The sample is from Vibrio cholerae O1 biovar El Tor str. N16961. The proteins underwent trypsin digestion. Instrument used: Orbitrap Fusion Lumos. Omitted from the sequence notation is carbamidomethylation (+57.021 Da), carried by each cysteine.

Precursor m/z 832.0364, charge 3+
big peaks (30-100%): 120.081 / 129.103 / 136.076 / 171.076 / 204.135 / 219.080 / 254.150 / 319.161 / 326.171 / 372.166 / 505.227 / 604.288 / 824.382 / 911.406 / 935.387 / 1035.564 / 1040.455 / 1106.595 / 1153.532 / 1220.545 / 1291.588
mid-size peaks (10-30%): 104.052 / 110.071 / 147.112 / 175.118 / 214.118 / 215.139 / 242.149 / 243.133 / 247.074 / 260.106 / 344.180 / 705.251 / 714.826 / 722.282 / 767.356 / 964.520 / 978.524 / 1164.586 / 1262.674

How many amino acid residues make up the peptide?
The peptide has 22 residues.

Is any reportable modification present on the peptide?
No reportable modification.

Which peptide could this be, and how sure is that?
DMFDNVNVFMQIESGYVGEDGK (prob. 99%)

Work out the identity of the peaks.
104.05 is immonium M | 120.08 is immonium F | 129.10 is y(1)-H2O | 136.08 is immonium Y | 147.11 is y(1) | 204.14 is y(2) | 214.12 is internal NV | 215.14 is internal IE-CO | 219.08 is a(2) | 242.15 is internal QI | 243.13 is internal IE | 247.07 is b(2) | 260.11 is internal MQ | 319.16 is y(3) | 505.23 is y(5) | 604.29 is y(6) | 705.25 is b(6)-NH3 | 722.28 is b(6) | 767.36 is y(7) | 824.38 is y(8) | 911.41 is y(9) | 935.39 is b(8) | 1040.46 is y(10) | 1153.53 is y(11)